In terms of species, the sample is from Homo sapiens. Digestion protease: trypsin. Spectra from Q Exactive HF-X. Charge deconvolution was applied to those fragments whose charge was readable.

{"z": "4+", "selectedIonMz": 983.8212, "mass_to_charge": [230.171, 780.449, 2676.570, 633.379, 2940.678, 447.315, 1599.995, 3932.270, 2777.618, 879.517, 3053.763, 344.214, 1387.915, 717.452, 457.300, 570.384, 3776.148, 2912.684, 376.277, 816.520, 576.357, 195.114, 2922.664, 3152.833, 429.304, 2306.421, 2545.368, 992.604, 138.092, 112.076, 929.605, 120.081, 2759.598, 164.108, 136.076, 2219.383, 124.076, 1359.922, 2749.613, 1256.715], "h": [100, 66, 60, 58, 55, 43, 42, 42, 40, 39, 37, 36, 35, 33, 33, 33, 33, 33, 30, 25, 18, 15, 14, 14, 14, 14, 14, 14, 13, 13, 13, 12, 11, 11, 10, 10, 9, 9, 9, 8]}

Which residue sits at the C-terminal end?
The residue is lysine (K).

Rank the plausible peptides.
[TMT6plex]-NILFVITK[TMT6plex]PDVYK[TMT6plex]SPASDTYIVFGEAK[TMT6plex]
ID confidence: 99%
Also possible: none in contention

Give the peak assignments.
whole tag (230.171), y5 (780.449), b18 (2676.570), y4 (633.379), b20 (2940.678), y2 (447.315), b10 (1599.995), p (3932.270), b19 (2777.618), y6 (879.517), b21 (3053.763), b1 (344.214), b8 (1387.915), b4 (717.452), b2 (457.300), b3 (570.384), a20 (2912.684), y1 (376.277), b5 (816.520), y3 (576.357), b20-H2O (2922.664), b22 (3152.833), a2 (429.304), b14 (2306.421), y19 (2545.368), y7 (992.604), b6 (929.605), immonium F (120.081), b19-H2O (2759.598), immonium Y (136.076), b13 (2219.383), a8 (1359.922), a19 (2749.613), y9 (1256.715)

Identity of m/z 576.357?
You are looking at y3 at m/z 576.357, which corresponds to the last 3 residues (EAK), charge 1+.